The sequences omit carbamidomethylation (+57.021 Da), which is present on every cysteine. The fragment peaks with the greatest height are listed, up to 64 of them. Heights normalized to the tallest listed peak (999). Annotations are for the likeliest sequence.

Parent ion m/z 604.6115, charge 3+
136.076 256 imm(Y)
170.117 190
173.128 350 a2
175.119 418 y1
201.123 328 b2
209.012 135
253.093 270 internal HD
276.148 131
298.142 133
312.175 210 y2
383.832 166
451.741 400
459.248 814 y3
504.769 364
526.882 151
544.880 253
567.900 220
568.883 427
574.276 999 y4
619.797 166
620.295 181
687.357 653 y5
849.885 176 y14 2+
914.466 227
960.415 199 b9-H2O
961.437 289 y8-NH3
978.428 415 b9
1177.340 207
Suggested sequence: LSFYHDAGSM[Oxidation]IDFHR - 99%
Modifications: oxidation on M10 | Intensity explained: 62% | Backbone bonds with an ion: 8 of 14 | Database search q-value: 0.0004 | Neutral mass: 1810.813 Da

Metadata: Sample details: organism: Arabidopsis thaliana; strain: Columbia; material: native 2D gel piece of submerged culture medium; genotype: wild type; medium: B5 liquid medium with 1% sucrose; extract: in-gel Lys-C/trypsin digest. Digestion was done with trypsin. The instrument was Q Exactive, and the fragmentation method was HCD.